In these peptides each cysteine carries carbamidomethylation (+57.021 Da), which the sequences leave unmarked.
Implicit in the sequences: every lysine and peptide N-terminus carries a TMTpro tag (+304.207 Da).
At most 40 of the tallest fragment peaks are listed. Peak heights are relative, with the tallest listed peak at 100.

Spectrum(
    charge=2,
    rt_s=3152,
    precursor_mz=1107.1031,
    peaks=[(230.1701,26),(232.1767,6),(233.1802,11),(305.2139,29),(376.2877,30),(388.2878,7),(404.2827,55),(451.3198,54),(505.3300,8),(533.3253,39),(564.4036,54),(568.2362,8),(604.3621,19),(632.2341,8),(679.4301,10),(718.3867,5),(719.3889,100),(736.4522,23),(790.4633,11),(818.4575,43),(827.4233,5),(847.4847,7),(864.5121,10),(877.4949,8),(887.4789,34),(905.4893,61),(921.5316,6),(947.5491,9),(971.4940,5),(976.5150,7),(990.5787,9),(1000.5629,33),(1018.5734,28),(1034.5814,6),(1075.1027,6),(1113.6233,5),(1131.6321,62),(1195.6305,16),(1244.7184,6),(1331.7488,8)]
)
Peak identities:
719.3889	b4
1131.6321	y8-CH4SO
905.4893	b6
404.2827	b1
451.3198	y1
564.4036	y2
818.4575	b5
533.3253	b2
887.4789	b6-H2O
1000.5629	b7-H2O
376.2877	a1
305.2139	tag ion
1018.5734	b7
736.4522	y4
604.3621	b3
1195.6305	y8
790.4633	a5
864.5121	y5
679.4301	y3
990.5787	a7
947.5491	y6-CH4SO
1331.7488	y10-CH4SO
877.4949	a6
632.2341	int. PSM[Oxidation]QGD
505.3300	a2
847.4847	y5-NH3
1075.1027	p-CH4SO²⁺
1034.5814	y7-CH4SO
1244.7184	y9-CH4SO
Hits: {"VEADVSLPSM[Oxidation]QGDLK": "99%"}
Chemical formula: C83[13C]14H163N19[15N]4O32S | Calculated mass: 2212.1906 Da | Matched intensity: 89% | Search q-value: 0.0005 | Neutral mass: 2212.192 Da | Order not shown by the fragments: P8-M10

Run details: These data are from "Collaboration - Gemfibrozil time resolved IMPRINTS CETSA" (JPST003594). The sample analysed here came from Homo sapiens. Sample conditions: strain: PC3; fraction: 8. Proteins were cut into peptides with trypsin. Mass spectrometer: Q Exactive. Fragmentation method: HCD.